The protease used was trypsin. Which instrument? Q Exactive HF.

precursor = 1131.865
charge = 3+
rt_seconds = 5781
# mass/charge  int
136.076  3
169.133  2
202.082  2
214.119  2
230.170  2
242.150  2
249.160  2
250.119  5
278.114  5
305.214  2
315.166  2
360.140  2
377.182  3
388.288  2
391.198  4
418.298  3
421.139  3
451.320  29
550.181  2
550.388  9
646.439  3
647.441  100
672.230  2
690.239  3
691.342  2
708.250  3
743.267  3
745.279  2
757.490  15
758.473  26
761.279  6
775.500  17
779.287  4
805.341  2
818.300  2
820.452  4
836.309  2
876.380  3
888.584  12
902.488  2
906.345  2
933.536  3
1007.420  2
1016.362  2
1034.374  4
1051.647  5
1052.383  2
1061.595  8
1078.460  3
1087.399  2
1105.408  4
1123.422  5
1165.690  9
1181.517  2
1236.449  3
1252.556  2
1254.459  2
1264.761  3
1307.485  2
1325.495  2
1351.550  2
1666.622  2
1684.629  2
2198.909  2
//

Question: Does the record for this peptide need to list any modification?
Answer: Yes - a TMTpro tag on K29.

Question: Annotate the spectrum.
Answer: {"451.32": "y1", "550.39": "y2", "647.44": "y3", "775.50": "y4", "888.58": "y5", "1051.65": "y6", "1165.69": "y7", "1264.76": "y8", "421.14": "b4", "550.18": "b5", "708.25": "b7", "779.29": "b8", "836.31": "b9", "1052.38": "b11", "1123.42": "b12", "1254.46": "b13", "1325.50": "b14", "1684.63": "b17", "757.49": "y4-H2O", "758.47": "y4-NH3", "690.24": "b7-H2O", "761.28": "b8-H2O", "818.30": "b9-H2O", "1034.37": "b11-H2O", "1105.41": "b12-H2O", "1236.45": "b13-H2O", "1307.49": "b14-H2O", "1666.62": "b17-H2O", "278.11": "a3", "202.08": "internal SN", "214.12": "internal VN", "242.15": "internal IQ", "315.17": "internal SNL", "360.14": "internal TEE", "377.18": "internal VNY", "391.20": "internal NYI", "136.08": "imm(Y)", "305.21": "intact tag"}

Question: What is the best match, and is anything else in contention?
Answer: SSMDEGTAGSEAMATEEMSNLVNYIQPVK[+304.2071] - 0.99

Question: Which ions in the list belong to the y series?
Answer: y1, y2, y3, y4, y5, y6, y7 and y8.

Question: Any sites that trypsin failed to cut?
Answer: Zero.

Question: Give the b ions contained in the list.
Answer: b4, b5, b7, b8, b9, b11, b12, b13, b14 and b17.